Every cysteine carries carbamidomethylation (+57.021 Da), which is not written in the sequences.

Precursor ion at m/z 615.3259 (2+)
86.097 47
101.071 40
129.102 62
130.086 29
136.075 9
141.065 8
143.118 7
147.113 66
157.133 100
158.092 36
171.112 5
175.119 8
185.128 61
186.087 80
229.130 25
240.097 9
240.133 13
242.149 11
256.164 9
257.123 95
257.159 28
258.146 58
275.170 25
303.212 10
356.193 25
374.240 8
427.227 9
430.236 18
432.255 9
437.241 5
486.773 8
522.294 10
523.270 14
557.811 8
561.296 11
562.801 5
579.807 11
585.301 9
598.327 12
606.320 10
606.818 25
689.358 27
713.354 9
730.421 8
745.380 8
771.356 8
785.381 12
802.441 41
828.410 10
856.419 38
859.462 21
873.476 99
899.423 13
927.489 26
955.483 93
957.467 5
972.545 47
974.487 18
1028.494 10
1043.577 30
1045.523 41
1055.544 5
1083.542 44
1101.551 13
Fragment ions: 86.10 [immonium L/I], 101.07 [immonium Q], 129.10 [y1-H2O], 130.09 [y1-NH3], 143.12 [internal-AV-CO], 147.11 [y1], 158.09 [a2], 171.11 [internal-AV], 186.09 [b2], 229.13 [a3], 240.10 [b3-NH3], 242.15 [internal-LQ], 257.12 [b3], 303.21 [y2], 356.19 [b4], 427.23 [b5], 432.26 [y3], 437.24 [y7^2], 486.77 [y8^2], 522.29 [y9^2], 557.81 [y10^2], 561.30 [y4], 606.32 [precursor-NH3^2], 606.82 [precursor-NH3^2 13C], 689.36 [y5], 802.44 [y6], 873.48 [y7], 972.55 [y8], 1043.58 [y9]
Peptide candidates:
1. NAAVALQEERK at M+1 (confidence 90%)
Intensity explained: 53%
Bonds covered: 10 of 10
Measured neutral mass: 1228.637 Da (M+1 peak)
Stretches of unproven order: none
Probable co-eluting peptide: ALADEREAVQK/2 at m/z 615.33, with 185.13 [b2], 256.16 [b3], 275.17 [y2], 374.24 [y3], 730.42 [y6], 785.38 [b7], 856.42 [b8], 859.46 [y7], 955.48 [b9], 974.49 [y8], 1045.52 [y9], 1083.54 [b10]

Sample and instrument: Sample source (organism): Homo sapiens. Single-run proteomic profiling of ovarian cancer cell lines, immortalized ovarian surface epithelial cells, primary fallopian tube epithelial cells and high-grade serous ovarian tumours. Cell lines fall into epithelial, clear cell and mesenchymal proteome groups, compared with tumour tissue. Digestion: trypsin. Tandem mass spectra were obtained by HCD.